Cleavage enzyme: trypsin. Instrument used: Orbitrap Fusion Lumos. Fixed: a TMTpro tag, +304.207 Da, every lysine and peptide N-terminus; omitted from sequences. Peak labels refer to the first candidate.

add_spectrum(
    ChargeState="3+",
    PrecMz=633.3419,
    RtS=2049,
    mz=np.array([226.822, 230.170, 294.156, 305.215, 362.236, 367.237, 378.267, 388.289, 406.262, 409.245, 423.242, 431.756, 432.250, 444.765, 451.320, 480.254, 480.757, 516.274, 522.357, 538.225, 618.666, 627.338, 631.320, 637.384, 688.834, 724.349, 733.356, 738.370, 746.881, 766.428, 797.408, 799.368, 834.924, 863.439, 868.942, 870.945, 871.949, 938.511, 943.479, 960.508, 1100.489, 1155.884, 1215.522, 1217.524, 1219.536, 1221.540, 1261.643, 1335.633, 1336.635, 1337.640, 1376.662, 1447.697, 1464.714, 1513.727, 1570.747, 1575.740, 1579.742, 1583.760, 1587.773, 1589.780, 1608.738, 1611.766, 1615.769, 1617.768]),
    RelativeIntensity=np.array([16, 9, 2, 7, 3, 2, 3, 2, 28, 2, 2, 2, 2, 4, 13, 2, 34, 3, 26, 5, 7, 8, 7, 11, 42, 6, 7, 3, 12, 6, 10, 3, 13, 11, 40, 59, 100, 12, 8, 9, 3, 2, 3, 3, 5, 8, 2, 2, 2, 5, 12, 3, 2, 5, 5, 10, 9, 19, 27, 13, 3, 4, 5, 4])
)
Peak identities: b10^2 at 688.83; b6^2 at 480.76; b1 at 406.26; y2 at 522.36; y1 at 451.32; y11^2 at 746.88; b10 at 1376.66; y6 at 938.51; y3 at 637.38; b6 at 960.51; p-H2O^3 at 627.34; b6-NH3 at 943.48; b9^2 at 631.32; cleaved tag at 305.22; b11^2 at 724.35; y4 at 766.43; b7^2 at 516.27; b11 at 1447.70; a1 at 378.27; y11-NH3^2 at 738.37; b9 at 1261.64; b5^2 at 423.24
Best hit: TPGREDATEDAK, 99%
Modified residues: only the fixed ones
Molecular formula: C67[13C]14H134N18[15N]4O29
Monoisotopic mass: 1897.0038 Da
Error: +0.0 ppm
Bond coverage: 8 of 11
Residues the ladder does not order: P2-E5